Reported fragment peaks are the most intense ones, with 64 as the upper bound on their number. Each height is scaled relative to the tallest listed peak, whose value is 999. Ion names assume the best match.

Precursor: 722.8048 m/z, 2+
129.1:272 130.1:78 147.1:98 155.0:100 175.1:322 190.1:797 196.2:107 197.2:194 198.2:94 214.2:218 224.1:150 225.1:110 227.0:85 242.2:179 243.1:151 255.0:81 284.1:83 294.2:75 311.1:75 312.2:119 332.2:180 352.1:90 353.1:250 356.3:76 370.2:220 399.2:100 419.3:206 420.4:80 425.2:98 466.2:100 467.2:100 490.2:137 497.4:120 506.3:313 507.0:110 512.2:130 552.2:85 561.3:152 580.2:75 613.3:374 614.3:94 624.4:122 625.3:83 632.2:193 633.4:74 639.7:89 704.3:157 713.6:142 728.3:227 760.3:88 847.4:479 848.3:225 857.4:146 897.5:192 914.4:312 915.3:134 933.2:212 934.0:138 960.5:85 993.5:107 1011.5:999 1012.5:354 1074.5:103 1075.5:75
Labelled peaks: 175.1 -> y1, 312.2 -> y2, 425.2 -> y3, 512.2 -> y4, 613.3 -> y5, 728.3 -> y6, 857.4 -> y7, 914.4 -> y8, 1011.5 -> y9, 506.3 -> y9++, 190.1 -> b1, 933.2 -> b8, 294.2 -> y2-H2O, 993.5 -> y9-H2O, 614.3 -> y5 isotope, 1012.5 -> y9 isotope
Interpretation: [+42.0106]-M[+15.9949]EDPGEDTSIHR 0.99
Modified residues: acetylation on the N-terminus and oxidation on M1 | Chemical formula: C57H89N17O25S | Precursor error: +1.0 ppm | Matched intensity: 42% | Backbone bonds with an ion: 10 of 11 | Measured neutral mass: 1443.595 Da | Residues whose order the peaks leave open: E2-D3

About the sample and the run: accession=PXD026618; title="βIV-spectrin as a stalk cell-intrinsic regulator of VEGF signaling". Species: Mus musculus. Sample details: material: endothelial cells. Instrument for these spectra: Orbitrap Fusion Lumos. Fragment masses are of low resolution, good to about 0.5 m/z.